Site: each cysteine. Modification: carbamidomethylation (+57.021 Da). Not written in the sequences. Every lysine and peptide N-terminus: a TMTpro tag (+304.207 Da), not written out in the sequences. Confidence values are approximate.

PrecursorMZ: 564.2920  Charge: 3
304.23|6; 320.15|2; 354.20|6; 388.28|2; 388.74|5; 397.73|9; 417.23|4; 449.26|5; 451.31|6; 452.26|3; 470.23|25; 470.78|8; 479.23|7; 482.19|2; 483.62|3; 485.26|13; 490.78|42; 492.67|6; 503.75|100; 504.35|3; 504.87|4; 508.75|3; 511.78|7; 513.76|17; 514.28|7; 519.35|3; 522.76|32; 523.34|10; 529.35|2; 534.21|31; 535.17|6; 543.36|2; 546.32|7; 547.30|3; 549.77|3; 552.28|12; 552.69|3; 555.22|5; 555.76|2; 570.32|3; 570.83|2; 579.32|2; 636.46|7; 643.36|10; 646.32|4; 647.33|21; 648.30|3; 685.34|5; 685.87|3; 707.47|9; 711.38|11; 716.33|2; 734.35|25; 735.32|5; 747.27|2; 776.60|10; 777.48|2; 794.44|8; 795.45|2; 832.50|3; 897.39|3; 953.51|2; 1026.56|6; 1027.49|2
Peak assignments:
y(2) 304.23
y(4) 534.21
y(5) 647.33
y(6) 734.35
y(7) 897.39
y(7)++ 449.26
b(3) 636.46
b(4) 707.47
b(5) 794.44
b(5)++ 397.73
b(7)++ 522.76
b(6)-H2O++ 470.23
b(7)-H2O 1026.56
b(7)-H2O++ 513.76
y(4) iso1 535.17
y(5) iso1 648.30
y(6) iso1 735.32
b(5) iso1 795.45
b(7)-H2O iso1 1027.49
Proposed peptide: FIAASYSIN(deam)DER (0.95)
Modified residues: deamidation on N9; Chemical formula: C69[13C]7H116N16[15N]2O25; Explained intensity: 39%; Backbone bonds with an ion: 7 of 11; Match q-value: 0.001; Organism: Streptomyces formicae; Order not fixed by the main ion series: F1-A3, N9-D10, E11-R12

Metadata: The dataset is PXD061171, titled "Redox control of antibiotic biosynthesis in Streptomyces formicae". The sample is from Streptomyces formicae. Experimental condition: material: whole-cell biomass; medium: SFM agar; time: 5 days growth. enzyme=trypsin. How were the spectra acquired? On Orbitrap Eclipse, using CID. Fragments were measured at unit resolution, so match them within 0.5 m/z.